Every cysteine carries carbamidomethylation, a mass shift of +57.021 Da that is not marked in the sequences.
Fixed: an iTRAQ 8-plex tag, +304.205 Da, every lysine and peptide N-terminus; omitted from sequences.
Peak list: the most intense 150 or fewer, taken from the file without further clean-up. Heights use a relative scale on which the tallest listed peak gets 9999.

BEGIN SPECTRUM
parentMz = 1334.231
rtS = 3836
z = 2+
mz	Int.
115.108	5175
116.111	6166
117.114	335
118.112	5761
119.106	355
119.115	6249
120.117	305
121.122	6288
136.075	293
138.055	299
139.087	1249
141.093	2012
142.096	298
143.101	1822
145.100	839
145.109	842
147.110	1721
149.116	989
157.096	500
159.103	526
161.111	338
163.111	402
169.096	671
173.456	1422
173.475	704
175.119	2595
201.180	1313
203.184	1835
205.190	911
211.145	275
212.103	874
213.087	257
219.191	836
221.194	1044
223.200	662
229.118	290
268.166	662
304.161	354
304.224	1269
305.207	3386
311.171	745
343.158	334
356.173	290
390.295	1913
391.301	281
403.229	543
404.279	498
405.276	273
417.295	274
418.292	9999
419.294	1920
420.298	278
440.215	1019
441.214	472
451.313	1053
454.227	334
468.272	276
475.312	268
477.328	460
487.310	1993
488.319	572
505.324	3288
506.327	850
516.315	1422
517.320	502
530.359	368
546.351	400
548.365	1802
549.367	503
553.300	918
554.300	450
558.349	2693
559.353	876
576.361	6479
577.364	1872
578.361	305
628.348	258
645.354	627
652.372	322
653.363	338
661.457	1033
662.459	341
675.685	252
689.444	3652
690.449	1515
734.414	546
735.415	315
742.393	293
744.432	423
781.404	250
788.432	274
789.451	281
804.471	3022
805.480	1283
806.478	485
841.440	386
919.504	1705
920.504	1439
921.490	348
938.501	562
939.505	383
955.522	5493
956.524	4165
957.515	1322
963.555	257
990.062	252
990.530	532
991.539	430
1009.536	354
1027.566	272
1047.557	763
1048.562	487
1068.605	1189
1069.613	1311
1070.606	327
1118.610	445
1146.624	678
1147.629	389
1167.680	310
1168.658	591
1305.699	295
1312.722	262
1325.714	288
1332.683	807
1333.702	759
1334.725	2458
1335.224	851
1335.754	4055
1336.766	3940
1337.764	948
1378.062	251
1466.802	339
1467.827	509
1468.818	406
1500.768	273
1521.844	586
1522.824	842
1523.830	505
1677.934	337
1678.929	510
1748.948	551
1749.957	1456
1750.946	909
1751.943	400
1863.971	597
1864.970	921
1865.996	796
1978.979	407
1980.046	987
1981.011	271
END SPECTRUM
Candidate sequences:
* ISAIN[Deamidated]DAGVGEPAVIPNVEIVER 0.99
Theoretical neutral mass: 2666.4434 Da
Matched intensity: 66%
Residues the ladder does not order: G10-A13, P16-N17
Annotated peaks:
115.108,tag reporter
116.111,tag reporter
117.114,tag reporter
118.112,tag reporter
119.106,tag reporter
119.115,tag reporter
120.117,tag reporter
121.122,tag reporter
157.096,GV internal
169.096,PA internal
175.119,y1
211.145,IP internal
212.103,PN internal
229.118,IN[Deamidated] internal
268.166,PAV internal
304.161,y2
311.171,PNV internal
343.158,NVE internal
390.295,a1
391.301,a1 iso1
403.229,y3
418.292,b1
419.294,b1 iso1
420.298,b1 iso2
440.215,PNVE internal
441.214,PNVE internal iso1
477.328,a2
487.310,b2-18
488.319,b2-18 iso1
505.324,b2
506.327,b2 iso1
516.315,y4
517.320,y4 iso1
548.365,a3
549.367,a3 iso1
553.300,PNVEI internal
554.300,PNVEI internal iso1
558.349,b3-18
559.353,b3-18 iso1
576.361,b3
577.364,b3 iso1
645.354,y5
661.457,a4
662.459,a4 iso1
689.444,b4
690.449,b4 iso1
744.432,y6
804.471,b5
805.480,b5 iso1
806.478,b5 iso2
841.440,y7-17
919.504,b6
920.504,b6 iso1
938.501,y8-17
939.505,y8-17 iso1
955.522,y8
956.524,y8 iso1
990.530,b7
991.539,b7 iso1
1047.557,b8
1048.562,b8 iso1
1068.605,y9
1069.613,y9 iso1
1146.624,b9
1147.629,b9 iso1
1167.680,y10
1325.714,prec-17^2
1500.768,b13
1521.844,y14
1677.934,y16
1678.929,y16 iso1
1748.948,y17
1863.971,y18
1864.970,y18 iso1
1978.979,y19

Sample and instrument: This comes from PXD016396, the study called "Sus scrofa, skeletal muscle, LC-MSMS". The sample originates from Sus scrofa domesticus. Experimental condition: run type: fraction series; strain: Duroc x Landrace x Large White crossbred; material: longissimus dorsi skeletal muscle; multiplexed diets: control (1.31% lysine), lysine deficiency (0.83% lysine), lysine rescue, pooled reference; fraction: 12. The peptides result from digestion with trypsin. The instrument in this experiment was Orbitrap Fusion; ions were fragmented by HCD.